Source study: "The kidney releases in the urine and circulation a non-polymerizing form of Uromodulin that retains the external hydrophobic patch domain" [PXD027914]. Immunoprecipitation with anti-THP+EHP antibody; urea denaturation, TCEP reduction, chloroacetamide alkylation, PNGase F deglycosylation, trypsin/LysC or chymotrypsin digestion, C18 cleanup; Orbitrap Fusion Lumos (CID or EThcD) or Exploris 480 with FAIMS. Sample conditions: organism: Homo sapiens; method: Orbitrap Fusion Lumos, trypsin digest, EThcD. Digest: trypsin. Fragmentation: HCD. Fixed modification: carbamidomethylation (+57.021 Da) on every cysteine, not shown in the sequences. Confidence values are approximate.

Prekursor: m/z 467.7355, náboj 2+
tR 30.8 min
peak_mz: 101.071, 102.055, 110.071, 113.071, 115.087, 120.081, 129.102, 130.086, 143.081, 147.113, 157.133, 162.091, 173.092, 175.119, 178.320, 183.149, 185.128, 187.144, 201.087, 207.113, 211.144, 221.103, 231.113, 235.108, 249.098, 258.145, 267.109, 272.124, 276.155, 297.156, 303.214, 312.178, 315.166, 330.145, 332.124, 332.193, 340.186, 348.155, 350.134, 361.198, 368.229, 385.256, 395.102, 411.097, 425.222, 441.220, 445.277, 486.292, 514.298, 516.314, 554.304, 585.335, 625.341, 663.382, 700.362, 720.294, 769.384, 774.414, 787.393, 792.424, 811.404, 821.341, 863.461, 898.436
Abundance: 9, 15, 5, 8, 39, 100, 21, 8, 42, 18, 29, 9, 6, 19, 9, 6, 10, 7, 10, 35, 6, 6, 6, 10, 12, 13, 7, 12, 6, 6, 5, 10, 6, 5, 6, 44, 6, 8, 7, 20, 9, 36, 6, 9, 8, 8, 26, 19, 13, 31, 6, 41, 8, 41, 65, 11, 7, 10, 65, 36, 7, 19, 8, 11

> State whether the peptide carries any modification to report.
No, none to report.

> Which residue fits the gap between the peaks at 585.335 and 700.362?
Gap: 115.027 | Match: aspartate (D) | Residue mass: 115.027

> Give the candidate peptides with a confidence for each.
FSDAEPLR, secure

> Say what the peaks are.
- 102.06: imm E
- 120.08: imm F
- 175.12: y1
- 207.11: a2
- 235.11: b2
- 332.12: b3-H2O
- 340.19: int EPL
- 350.13: b3
- 368.23: y3-NH3
- 385.26: y3
- 514.30: y4
- 585.34: y5
- 700.36: y6
- 769.38: y7-H2O
- 787.39: y7
Another precursor seems to contribute: AAEFAIGQK (2+), giving b2 143.08, y1 147.11, b3 272.12, y3 332.19, y4 445.28, y5 516.31, y6 663.38, y7 792.42, y8 863.46